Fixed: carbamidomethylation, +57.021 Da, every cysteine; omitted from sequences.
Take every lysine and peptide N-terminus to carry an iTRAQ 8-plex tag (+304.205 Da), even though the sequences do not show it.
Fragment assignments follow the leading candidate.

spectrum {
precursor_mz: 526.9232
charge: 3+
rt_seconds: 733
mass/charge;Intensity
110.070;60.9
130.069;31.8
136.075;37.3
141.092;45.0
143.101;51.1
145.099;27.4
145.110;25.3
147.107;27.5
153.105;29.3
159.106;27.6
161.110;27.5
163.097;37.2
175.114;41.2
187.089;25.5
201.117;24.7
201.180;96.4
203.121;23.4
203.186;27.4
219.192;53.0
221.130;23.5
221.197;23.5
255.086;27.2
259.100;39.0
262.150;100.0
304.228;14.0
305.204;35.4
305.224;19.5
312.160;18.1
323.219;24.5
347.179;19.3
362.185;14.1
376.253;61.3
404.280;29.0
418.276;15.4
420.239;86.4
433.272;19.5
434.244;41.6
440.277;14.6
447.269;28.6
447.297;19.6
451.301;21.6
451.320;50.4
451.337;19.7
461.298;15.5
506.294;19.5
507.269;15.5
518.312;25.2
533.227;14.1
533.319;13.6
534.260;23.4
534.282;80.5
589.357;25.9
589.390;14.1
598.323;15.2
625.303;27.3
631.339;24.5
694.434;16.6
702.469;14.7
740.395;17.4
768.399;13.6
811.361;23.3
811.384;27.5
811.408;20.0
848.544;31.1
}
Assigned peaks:
- y2 +SR, 262.150
- y5 +TFD, 625.303
- y6 +W, 811.384
- b1 +D, 420.239
- b2 +N, 534.282
- b3 +P, 631.339
- b4 +H, 768.399
- a2, 506.294
- immonium H, 110.070
Leading candidate: DNPHWTFDSR (99%)
Chemical formula: C63[13C]7H99N20[15N]O21
Bond coverage: 6 of 9
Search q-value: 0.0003
Stretches of unproven order: T6-D8, S9-R10

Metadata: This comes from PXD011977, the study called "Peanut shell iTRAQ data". The sample under study is from Arachis hypogaea. Recorded for this sample: run type: fraction series; material: shell; extract: high-pH reversed-phase peptide fraction; itraq channels: mixed treatment conditions. Proteins were digested with trypsin. MS/MS acquired on TripleTOF 5600.